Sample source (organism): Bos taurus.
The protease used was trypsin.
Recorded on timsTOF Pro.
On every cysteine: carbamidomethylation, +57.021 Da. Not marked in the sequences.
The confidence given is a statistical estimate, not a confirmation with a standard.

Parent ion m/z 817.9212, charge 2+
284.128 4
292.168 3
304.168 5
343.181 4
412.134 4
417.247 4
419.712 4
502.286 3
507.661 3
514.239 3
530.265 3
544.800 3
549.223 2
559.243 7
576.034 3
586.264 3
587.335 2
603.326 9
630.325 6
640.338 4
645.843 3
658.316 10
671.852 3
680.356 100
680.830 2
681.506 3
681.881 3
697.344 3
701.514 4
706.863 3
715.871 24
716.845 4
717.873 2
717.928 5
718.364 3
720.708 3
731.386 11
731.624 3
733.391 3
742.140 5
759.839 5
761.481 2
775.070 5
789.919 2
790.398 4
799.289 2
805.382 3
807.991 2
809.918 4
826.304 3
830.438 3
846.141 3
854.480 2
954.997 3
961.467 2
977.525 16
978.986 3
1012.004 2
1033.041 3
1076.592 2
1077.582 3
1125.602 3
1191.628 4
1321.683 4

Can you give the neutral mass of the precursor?
The m/z less the proton mass (1.00728), all multiplied by 2, is 1633.828 Da.

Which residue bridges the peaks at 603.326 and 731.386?
Observed 128.060, residue mass 128.059, matched to glutamine (Q).

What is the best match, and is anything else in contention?
GFAPADVFVQWLQ(deam)R
Probability correct: 0.98

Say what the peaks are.
417.247 y3, 603.326 y4, 731.386 y5, 830.438 y6, 977.525 y7, 1076.592 y8, 1191.628 y9, 680.356 y11^2, 715.871 y12^2, 559.243 b6, 658.316 b7, 805.382 b8, 671.852 y11-NH3^2, 706.863 y12-H2O^2, 630.325 a7, 530.265 int PADVF

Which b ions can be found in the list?
b6, b7 and b8.

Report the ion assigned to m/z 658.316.
What appears at m/z 658.316 is b7, namely the first 7 residues (GFAPADV), charge 1+.